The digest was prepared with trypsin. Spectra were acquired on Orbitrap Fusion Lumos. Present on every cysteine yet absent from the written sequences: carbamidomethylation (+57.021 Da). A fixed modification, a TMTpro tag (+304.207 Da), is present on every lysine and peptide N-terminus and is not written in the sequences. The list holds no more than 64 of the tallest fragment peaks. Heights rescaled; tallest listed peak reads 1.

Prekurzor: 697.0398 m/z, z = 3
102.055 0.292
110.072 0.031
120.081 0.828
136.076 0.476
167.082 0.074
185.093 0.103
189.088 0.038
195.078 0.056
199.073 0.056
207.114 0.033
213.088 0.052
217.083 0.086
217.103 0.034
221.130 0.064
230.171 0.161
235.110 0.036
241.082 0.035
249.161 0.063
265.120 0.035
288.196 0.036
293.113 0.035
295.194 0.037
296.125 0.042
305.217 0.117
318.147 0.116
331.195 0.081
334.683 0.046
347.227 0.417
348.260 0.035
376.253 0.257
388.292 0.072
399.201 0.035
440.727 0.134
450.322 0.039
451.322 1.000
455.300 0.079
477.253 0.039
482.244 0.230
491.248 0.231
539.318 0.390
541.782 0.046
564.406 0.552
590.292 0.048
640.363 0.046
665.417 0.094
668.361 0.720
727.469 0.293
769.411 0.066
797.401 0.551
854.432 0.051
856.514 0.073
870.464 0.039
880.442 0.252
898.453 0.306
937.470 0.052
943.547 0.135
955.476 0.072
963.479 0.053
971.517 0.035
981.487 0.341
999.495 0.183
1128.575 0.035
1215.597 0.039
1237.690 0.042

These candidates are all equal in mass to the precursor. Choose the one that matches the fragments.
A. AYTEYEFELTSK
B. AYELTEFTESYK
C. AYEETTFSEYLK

Result: C, AYEETTFSEYLK.

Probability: 99%
Assignments: 451.32 (y1), 120.08 (immonium F), 668.36 (b3), 564.41 (y2), 797.40 (b4), 136.08 (immonium Y), 539.32 (b2), 981.49 (b6-H2O), 898.45 (b5), 727.47 (y3), 102.06 (immonium E), 376.25 (b1), 880.44 (b5-H2O), 999.50 (b6), 943.55 (y5), 305.22 (whole tag), 217.08 (internal-SE), 856.51 (y4), 769.41 (a4), 199.07 (internal-SE-H2O), 640.36 (a3), 1215.60 (b8-H2O), 189.09 (internal-SE-CO), 235.11 (internal-FS), 348.26 (a1), 265.12 (internal-YE-CO), 293.11 (internal-YE), 207.11 (internal-FS-CO)